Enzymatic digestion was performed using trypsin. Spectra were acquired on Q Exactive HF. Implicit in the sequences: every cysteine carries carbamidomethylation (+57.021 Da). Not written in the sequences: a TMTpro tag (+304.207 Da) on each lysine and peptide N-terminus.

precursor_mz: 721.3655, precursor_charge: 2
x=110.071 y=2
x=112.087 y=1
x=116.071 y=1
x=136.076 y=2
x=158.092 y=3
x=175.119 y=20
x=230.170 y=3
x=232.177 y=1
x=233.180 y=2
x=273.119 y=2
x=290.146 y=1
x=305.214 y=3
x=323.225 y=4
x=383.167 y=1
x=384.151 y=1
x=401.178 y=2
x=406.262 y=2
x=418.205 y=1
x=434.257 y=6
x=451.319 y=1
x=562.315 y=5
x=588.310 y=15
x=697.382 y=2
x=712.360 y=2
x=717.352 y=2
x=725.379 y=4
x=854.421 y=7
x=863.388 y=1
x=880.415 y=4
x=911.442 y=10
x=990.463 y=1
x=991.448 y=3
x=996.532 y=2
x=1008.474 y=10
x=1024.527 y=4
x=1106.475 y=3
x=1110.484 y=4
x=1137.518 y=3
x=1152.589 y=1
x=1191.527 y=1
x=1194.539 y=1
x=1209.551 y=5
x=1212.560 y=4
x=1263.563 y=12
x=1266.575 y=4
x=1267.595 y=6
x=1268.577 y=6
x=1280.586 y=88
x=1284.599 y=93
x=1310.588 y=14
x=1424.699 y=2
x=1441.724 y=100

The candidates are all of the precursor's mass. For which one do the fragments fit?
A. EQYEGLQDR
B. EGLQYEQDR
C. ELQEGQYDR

Answer: A
Per candidate, the matched b and y ions number 14 for A, 8 for B and 6 for C.

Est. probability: 99%
Peak labels:
| m/z | ion |
|---|---|
| 112.09 | immonium R-NH3 |
| 136.08 | immonium Y |
| 158.09 | y1-NH3 |
| 175.12 | y1 |
| 273.12 | y2-NH3 |
| 290.15 | y2 |
| 305.21 | whole tag |
| 401.18 | y3-NH3 |
| 406.26 | a1 |
| 418.21 | y3 |
| 434.26 | b1 |
| 562.32 | b2 |
| 588.31 | y5 |
| 697.38 | a3 |
| 712.36 | precursor-H2O++ |
| 717.35 | y6 |
| 725.38 | b3 |
| 854.42 | b4 |
| 863.39 | y7-NH3 |
| 880.42 | y7 |
| 911.44 | b5 |
| 990.46 | y8-H2O |
| 991.45 | y8-NH3 |
| 996.53 | a6 |
| 1008.47 | y8 |
| 1024.53 | b6 |
| 1152.59 | b7 |
| 1441.72 | precursor |